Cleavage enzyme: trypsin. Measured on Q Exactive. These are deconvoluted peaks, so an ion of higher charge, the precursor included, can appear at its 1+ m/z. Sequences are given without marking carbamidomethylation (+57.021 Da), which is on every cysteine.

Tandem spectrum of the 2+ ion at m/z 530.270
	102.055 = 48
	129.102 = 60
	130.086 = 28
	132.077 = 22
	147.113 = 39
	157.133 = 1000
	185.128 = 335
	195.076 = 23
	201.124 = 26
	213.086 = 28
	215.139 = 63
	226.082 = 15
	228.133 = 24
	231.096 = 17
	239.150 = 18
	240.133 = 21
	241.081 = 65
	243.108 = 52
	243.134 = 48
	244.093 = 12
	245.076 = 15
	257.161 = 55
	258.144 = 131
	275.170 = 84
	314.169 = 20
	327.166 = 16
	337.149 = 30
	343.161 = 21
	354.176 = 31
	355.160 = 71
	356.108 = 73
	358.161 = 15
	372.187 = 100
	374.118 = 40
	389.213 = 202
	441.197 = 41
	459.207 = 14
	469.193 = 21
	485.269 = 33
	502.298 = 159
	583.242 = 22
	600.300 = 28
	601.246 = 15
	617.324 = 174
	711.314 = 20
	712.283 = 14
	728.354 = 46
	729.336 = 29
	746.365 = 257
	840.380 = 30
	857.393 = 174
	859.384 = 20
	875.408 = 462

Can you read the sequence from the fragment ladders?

For the precursor at m/z 530.270 in charge state 2+, the neutral mass is 1058.525 Da.

y fragments, read from the C-terminus, starting with one water and one proton (19.018):
y1 147.113: +128.095 = K
y2 275.170: +128.057 = Q
y3 389.213: +114.043 = N
y4 502.298: +113.085 = L/I
y5 617.324: +115.026 = D
y6 746.365: +129.041 = E
y7 875.408: +129.043 = E
Remainder from the last y ion to MH+: 184.12 = possibly A + L/I

b ions read from the N-terminal end; the starting point is a proton (1.007):
b2 185.128: +184.121 = possibly A + L/I
b3 314.169: +129.041 = E

What the steps support is (184.121 Da)EEDLNQK; they leave the rest open. Read L as L or I.

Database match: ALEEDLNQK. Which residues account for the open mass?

184.121 = AL (calculated 184.121)
Calculated mass 1058.524 Da; observed 1058.525 Da.

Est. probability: 0.99
Peaks accounted for: imm E 102.055, y1-H2O 129.102, y1-NH3 130.086, y1 147.113, a2 157.133, b2 185.128, int(LE-CO) 215.139, int(LN) 228.133, int(NQ) 243.108, int(LE) 243.134, int(ED) 245.076, y2-H2O 257.161, y2-NH3 258.144, y2 275.170, b3 314.169, int(DLN) 343.161, int(EED-H2O) 356.108, int(EDL) 358.161, y3-NH3 372.187, int(EED) 374.118, y3 389.213, y4-NH3 485.269, y4 502.298, y5-NH3 600.300, y5 617.324, y6-H2O 728.354, y6-NH3 729.336, y6 746.365, y7-H2O 857.393, y7 875.408